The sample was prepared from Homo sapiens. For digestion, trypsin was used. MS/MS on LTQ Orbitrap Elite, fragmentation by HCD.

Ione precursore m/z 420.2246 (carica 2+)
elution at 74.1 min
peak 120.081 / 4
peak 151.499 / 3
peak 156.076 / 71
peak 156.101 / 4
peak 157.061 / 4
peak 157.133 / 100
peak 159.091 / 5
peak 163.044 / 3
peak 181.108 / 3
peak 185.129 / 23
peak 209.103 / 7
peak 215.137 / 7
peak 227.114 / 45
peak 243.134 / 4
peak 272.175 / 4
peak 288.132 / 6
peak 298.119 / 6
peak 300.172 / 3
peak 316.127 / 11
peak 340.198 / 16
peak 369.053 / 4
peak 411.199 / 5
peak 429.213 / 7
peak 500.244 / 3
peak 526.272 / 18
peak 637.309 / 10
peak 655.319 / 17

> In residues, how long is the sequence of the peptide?
The peptide is 7 residues long.

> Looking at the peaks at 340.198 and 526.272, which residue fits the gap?
Observed 186.074, residue mass 186.079, matched to tryptophan (W).

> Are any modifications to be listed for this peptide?
No, none.

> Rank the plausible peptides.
{"ALEWLAH": "99%"}

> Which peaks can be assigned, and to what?
156.076	y1
157.133	a2
159.091	imm(W)
185.129	b2
209.103	y2-H2O
215.137	int. LE-CO
227.114	y2
243.134	int. LE
272.175	int. WL-CO
288.132	int. EW-CO
298.119	int. EW-H2O
300.172	int. WL
316.127	int. EW
340.198	y3
411.199	int. LEW-H2O
429.213	int. LEW
500.244	b4
526.272	y4
637.309	y5-H2O
655.319	y5

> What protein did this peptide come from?
Immunoglobulin heavy variable 2-26 (IGHV2-26, A0A0B4J1V2), residues 65 to 71.